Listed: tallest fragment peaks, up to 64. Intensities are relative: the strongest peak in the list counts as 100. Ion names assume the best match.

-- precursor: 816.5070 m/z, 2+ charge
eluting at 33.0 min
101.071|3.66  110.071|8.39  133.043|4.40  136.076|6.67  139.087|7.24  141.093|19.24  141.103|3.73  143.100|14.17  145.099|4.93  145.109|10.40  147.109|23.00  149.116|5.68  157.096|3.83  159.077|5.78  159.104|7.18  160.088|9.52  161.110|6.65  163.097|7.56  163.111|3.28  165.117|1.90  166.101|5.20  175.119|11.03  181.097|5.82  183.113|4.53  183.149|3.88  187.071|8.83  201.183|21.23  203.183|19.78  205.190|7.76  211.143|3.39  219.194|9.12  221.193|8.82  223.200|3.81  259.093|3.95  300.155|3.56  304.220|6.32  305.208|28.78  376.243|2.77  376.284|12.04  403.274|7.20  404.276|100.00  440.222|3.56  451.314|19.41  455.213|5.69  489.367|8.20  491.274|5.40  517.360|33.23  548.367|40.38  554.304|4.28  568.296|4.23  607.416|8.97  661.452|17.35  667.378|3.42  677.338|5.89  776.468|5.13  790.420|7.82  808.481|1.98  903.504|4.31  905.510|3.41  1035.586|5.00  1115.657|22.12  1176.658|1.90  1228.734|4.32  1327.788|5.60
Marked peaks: y(1) = 451.314, y(2) = 548.367, y(3) = 661.452, y(4) = 776.468, y(5) = 905.510, y(7) = 1115.657, y(8) = 1228.734, b(1) = 404.276, b(2) = 517.360, a(1) = 376.284, a(2) = 489.367, IP-CO internal = 183.149, IP internal = 211.143, PLEDL internal = 568.296, intact tag = 305.208
ID: (itraq8)-VIPLEDLPK(itraq8)
How sure: near certain, 99%
Mods: an iTRAQ 8-plex tag on the N-terminus and an iTRAQ 8-plex tag on K9
Molecular formula: C62[13C]14H130N16[15N]2O20
Precursor error: -7.6 ppm
Bond coverage: 7 of 8
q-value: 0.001

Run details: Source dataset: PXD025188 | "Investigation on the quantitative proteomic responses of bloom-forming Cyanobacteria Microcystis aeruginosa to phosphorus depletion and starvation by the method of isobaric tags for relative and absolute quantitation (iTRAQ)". The sample was taken from Microcystis aeruginosa. The enzyme used for digestion was trypsin. Fragmentation: HCD; instrument: Q Exactive HF.